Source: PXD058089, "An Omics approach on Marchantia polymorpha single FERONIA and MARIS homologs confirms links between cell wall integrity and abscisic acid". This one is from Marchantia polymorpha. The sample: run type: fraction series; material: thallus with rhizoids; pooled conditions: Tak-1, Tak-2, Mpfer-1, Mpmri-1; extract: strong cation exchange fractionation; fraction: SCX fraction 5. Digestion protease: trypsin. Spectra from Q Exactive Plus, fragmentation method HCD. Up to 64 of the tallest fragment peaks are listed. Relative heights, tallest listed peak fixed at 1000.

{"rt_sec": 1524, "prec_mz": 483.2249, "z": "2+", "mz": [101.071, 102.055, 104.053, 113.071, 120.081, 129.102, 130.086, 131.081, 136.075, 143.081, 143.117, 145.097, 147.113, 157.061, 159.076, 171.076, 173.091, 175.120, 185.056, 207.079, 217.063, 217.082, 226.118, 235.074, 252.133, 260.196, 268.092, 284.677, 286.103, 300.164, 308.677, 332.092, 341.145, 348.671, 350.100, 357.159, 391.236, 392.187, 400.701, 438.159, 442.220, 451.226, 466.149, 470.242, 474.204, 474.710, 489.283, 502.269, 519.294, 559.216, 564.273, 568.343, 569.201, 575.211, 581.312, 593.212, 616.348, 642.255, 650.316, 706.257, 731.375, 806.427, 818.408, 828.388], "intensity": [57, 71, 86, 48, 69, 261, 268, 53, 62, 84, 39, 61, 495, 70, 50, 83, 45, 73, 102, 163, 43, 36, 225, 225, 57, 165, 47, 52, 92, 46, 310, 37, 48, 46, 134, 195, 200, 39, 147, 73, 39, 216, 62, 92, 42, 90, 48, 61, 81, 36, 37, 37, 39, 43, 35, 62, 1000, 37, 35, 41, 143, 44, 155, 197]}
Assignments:
147.113	y(1)
260.196	y(2)
391.236	y(3)
519.294	y(4)
616.348	y(5)
308.677	y(5)^2
731.375	y(6)
818.408	y(7)
235.074	b(2)
350.100	b(3)
575.211	b(5)
706.257	b(6)
129.102	y(1)-H2O
130.086	y(1)-NH3
502.269	y(4)-NH3
300.164	y(5)-NH3^2
400.701	y(7)-H2O^2
171.076	b(2)-CH4SO
217.063	b(2)-H2O
286.103	b(3)-CH4SO
332.092	b(3)-H2O
642.255	b(6)-CH4SO
207.079	a(2)
451.226	precursor-CH4SO^2
474.710	precursor-NH3^2
226.118	internal-PQ
341.145	internal-DPQ
357.159	internal-PQM
470.242	internal-PQMI
101.071	immonium Q
104.053	immonium M
Top candidate: M(ox)SDPQMIK
Probability: 0.99
Mods: oxidation on M1 | Molecular formula: C39H68N10O14S2 | Calculated monoisotopic mass: 964.4358 Da | Precursor error: -0.6 ppm | Matched intensity: 73% | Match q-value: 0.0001 | Species: Marchantia polymorpha | Measured neutral mass: 964.435 Da